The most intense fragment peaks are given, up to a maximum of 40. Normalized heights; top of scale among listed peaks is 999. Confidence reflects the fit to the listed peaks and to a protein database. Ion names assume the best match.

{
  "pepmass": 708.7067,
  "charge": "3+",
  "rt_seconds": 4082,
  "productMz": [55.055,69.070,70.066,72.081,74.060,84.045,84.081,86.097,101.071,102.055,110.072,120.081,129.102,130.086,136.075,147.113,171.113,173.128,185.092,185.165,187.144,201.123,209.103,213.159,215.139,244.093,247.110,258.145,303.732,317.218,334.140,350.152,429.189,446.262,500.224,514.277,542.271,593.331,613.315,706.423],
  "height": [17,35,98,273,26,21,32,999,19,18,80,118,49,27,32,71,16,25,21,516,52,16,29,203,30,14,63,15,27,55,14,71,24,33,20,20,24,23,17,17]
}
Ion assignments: y1 (147.113), y1++ (74.060), y3 (317.218), y4 (446.262), y5 (593.331), y6 (706.423), b2 (213.159), b10++ (514.277), y1-H2O (129.102), y1-NH3 (130.086), a2 (185.165), internal IG (171.113), internal HA (209.103), internal IGS (258.145), internal FEG (334.140), internal GSFH (429.189), imm. V (72.081), imm. E-H2O (84.045), imm. K-NH3 (84.081), imm. L/I (86.097), imm. E (102.055), imm. H (110.072), imm. F (120.081)
Best hit: IVIGSFHATTFDELFEGIK (probable)
Theoretical neutral mass: 2123.0939 Da
Error: +2.1 ppm
Matched intensity: 82%
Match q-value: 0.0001
Order taken from the database: I1-V2, I3-T10, F11-E13, G17-I18

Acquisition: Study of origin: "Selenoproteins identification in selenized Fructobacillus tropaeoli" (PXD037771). Sample species: Fructobacillus tropaeoli. Experimental condition: strain: CRL 2034; material: cell-free extract; medium: MRSf; time: 24 h growth; extract: size-exclusion chromatography selenium peak fraction, trypsin digest. The proteins underwent trypsin digestion. MS2 spectra: HCD, acquired on Q Exactive HF.